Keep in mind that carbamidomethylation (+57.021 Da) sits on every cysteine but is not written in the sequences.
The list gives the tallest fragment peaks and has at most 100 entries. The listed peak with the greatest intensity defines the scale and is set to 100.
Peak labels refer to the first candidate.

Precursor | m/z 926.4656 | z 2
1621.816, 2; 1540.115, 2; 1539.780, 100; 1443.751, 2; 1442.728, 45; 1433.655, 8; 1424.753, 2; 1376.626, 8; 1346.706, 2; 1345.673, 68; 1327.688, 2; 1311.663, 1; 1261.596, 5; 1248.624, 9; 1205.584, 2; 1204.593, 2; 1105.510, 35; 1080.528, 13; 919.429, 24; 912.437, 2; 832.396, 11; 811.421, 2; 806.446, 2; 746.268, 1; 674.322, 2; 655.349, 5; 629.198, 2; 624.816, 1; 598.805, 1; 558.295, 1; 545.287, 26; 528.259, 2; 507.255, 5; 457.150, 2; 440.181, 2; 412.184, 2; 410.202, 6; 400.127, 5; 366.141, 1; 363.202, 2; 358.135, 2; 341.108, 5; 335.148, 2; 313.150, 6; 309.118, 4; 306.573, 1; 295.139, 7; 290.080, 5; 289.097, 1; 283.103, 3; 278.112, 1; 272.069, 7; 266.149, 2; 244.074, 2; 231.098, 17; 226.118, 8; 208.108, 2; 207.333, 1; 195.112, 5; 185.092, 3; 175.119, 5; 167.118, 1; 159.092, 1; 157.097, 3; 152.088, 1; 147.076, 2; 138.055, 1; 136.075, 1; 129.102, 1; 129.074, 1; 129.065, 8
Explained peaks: 231.098 y(2); 912.437 y(8); 1080.528 y(10); 1248.624 y(12); 624.816 y(12) 2+; 1345.673 y(13); 1442.728 y(14); 1539.780 y(15); 185.092 b(2); 313.150 b(3); 410.202 b(4); 507.255 b(5); 1621.816 b(16); 811.421 b(16) 2+; 295.139 b(3)-H2O; 157.097 a(2); 167.118 int(PP-CO); 195.112 int(PP); 226.118 int(PQ); 266.149 int(PPA); 363.202 int(PPPA)
Match: SPQPPPPAPAPARDELPD
Conf.: very likely, 90%
Precursor error: +0.2 ppm
Share of listed intensity explained: 58%
Bond coverage: 8 of 17
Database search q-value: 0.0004
Observed mass: 1850.917 Da
Order taken from the database: S1-P2, P7-A8, P9-A10, P11-L16, P17-D18

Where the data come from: The sample is from Homo sapiens. Sample details: material: cerebrospinal fluid. Enzyme: trypsin. Recorded on Q Exactive. Fragments with a clear isotope pattern were recalculated as singly charged ions.